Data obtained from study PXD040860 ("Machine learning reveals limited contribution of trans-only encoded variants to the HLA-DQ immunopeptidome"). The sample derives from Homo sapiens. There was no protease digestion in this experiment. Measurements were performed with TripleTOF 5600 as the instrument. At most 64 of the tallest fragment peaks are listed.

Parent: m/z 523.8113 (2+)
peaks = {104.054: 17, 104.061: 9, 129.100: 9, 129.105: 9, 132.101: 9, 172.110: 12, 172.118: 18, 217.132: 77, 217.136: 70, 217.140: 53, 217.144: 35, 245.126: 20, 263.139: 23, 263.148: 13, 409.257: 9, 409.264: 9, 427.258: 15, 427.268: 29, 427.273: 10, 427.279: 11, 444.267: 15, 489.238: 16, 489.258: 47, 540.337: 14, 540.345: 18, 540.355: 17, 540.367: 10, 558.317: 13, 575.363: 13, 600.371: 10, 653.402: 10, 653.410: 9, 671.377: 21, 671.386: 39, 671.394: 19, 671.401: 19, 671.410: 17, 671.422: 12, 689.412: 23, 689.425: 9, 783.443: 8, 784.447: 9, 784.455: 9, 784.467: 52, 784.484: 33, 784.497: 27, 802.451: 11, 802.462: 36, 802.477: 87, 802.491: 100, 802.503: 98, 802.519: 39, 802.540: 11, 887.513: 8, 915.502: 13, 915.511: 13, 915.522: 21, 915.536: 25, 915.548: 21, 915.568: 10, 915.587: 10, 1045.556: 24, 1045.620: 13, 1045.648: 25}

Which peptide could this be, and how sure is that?
MILNKALML, 99%

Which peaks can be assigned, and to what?
104.05: imm. M
132.10: y1
217.14: a2
245.13: b2
263.14: y2
427.27: int. LNKA
444.27: int. KALM
558.32: y5-NH3
575.36: y5
600.37: b5
653.40: b6-H2O
671.39: b6
689.41: y6
784.47: b7
802.49: y7
887.51: a8
915.51: b8
915.57: y8

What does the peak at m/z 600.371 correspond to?
Identity of m/z 600.371: b5 - the first 5 residues (MILNK), charge 1+.

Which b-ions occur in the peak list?
b2, b5, b6, b7 and b8.